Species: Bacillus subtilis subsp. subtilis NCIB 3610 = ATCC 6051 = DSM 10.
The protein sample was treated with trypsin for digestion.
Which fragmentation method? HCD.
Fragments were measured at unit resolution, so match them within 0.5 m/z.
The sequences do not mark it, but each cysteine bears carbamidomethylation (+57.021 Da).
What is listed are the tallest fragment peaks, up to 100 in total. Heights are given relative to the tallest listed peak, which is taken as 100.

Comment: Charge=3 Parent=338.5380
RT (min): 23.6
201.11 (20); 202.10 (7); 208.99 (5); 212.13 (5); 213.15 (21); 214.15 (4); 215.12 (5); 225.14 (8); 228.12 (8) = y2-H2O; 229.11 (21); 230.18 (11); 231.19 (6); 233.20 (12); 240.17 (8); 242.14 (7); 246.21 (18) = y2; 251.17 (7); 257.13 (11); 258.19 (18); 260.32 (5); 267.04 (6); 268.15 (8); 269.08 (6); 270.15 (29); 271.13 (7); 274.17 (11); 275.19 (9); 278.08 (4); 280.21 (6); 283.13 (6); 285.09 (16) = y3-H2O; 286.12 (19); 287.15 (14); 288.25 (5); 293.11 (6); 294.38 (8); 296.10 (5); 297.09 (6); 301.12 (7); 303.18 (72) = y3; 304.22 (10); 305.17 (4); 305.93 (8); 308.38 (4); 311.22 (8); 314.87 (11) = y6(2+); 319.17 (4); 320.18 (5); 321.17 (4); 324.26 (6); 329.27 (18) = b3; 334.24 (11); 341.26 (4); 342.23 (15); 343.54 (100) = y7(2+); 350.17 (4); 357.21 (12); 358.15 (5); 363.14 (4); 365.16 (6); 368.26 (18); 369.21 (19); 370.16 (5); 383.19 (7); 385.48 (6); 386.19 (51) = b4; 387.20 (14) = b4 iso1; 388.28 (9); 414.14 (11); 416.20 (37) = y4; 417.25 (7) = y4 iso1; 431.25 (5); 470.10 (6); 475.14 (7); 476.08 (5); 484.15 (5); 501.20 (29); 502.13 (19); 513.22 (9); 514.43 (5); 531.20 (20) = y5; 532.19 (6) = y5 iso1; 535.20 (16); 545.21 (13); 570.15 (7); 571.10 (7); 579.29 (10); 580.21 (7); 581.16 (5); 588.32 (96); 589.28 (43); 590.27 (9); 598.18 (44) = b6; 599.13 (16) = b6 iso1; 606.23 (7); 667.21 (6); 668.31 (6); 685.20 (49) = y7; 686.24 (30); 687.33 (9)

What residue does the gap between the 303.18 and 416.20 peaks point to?
For a gap of 113.02, the match is leucine or isoleucine (L/I), with residue mass 113.08.

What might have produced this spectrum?
KTVGPDIGVK, very high

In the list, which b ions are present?
b3, b4 and b6.

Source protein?
Deoxyribose-phosphate aldolase (deoC, P39121), residues 172 to 181.

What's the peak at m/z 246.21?
Identity of m/z 246.21: y2 - the last 2 residues (VK), charge 1+.